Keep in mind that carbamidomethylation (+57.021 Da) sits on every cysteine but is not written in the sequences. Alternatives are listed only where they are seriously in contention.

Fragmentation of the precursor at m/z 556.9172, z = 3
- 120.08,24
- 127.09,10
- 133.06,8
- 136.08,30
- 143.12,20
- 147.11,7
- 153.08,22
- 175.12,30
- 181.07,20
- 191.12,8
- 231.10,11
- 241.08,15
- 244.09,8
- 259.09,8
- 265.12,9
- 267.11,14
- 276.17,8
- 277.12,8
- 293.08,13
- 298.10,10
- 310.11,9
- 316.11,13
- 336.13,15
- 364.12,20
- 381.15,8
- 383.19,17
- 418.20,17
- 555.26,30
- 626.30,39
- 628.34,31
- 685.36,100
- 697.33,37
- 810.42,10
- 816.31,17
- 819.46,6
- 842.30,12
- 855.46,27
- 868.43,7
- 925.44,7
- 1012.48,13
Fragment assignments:
626.30  y5
697.33  y6
175.12  y1
555.26  y4
120.08  Imm-F
153.08  a1
181.07  b1
418.20  y3
1012.48  y9
810.42  y7
310.11  b2
381.15  b3
925.44  y8
Plausible peptides:
1. (carb)-HEAFESDLAAHQDR	probable
Calculated monoisotopic mass: 1667.7288 Da; Precursor mass error: +0.6 ppm; Bond coverage: 11 of 13; Neutral mass: 1667.730 Da; Stretches of unproven order: F4-E5, Q12-D13

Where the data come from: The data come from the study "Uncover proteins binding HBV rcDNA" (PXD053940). Taxonomy: Homo sapiens. Conditions of this sample: strain: HepG2-NTCP-K7; material: cell extract; time: 5 min; extract: streptavidin bead pull-down, urea elution. The proteins were cleaved with trypsin. The measurements used Orbitrap Exploris 480 as the mass spectrometer and HCD for fragmentation.